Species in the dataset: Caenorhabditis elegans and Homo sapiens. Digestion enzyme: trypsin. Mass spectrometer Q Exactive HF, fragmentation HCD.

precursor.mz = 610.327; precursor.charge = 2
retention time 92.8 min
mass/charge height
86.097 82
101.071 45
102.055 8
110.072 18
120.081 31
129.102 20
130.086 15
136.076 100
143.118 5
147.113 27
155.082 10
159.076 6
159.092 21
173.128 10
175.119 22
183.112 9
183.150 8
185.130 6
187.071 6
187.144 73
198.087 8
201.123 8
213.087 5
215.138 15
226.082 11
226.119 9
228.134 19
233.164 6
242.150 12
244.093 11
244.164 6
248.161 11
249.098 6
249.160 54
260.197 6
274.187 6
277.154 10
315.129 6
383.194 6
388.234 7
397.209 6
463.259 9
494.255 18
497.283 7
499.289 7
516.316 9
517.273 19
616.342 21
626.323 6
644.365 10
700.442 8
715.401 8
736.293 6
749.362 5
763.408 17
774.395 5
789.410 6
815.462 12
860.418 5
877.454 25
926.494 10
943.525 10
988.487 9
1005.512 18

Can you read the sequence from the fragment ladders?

The precursor m/z of 610.327 at charge 2+ translates to a neutral mass of 1218.639 Da.

y series, read from the C-terminus, starting from water plus a proton (19.018):
y1 175.119: +156.101 = R
y2 274.187: +99.068 = V
y3 388.234: +114.047 = N
y4 517.273: +129.039 = E
y5 616.342: +99.069 = V
y6 763.408: +147.066 = F
y7 877.454: +114.046 = N
y8 1005.512: +128.058 = Q
Gap between the last y ion and the whole peptide (MH+): 214.13 = a gap that could be L/I + T

The steps fix [214.13 Da]QNFVENVR, where a mass stands for residues that they leave open.

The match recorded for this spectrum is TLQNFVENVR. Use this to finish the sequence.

TL accounts for the 214.13 gap (calc. 214.132).
The whole peptide comes to 1218.636 Da, against 1218.639 measured.

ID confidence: 99%
Annotation: 175.119 -> y1 +R, 274.187 -> y2 +V, 388.234 -> y3 +N, 517.273 -> y4 +E, 616.342 -> y5 +V, 763.408 -> y6 +F, 877.454 -> y7 +N, 1005.512 -> y8 +Q, 215.138 -> b2 +TL, 988.487 -> y8-NH3, 494.255 -> y8-H2O(2+), 187.144 -> a2, 86.097 -> Imm-L/I, 101.071 -> Imm-Q, 102.055 -> Imm-E, 120.081 -> Imm-F